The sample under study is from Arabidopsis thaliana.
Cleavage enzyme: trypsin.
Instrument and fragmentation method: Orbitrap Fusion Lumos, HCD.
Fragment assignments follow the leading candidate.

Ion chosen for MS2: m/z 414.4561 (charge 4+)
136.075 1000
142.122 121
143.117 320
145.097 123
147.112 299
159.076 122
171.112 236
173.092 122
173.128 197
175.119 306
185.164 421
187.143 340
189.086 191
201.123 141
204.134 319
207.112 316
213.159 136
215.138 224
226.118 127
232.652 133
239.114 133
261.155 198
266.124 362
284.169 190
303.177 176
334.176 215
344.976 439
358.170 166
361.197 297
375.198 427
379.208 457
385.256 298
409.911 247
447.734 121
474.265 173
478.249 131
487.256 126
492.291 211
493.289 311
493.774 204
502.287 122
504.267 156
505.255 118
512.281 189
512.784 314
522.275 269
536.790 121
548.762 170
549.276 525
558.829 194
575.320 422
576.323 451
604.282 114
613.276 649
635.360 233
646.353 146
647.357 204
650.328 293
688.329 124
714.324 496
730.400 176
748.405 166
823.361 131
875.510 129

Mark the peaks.
136.075 is Y immonium | 143.117 is a2 | 147.112 is y1 | 171.112 is b2 | 284.169 is y2 | 334.176 is b3 | 447.734 is y7(2+) | 504.267 is y4-H2O | 505.255 is y8(2+) | 522.275 is y4 | 548.762 is y9(2+) | 604.282 is y10-NH3(2+) | 635.360 is y5

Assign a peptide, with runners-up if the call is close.
VAYPQSDC[+57.0215]VIHTHK [0.99]

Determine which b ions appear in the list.
b2 and b3.

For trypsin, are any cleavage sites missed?
Zero.

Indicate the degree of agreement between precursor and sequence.
A theoretical m/z of 414.4556 puts the error at +1.2 ppm.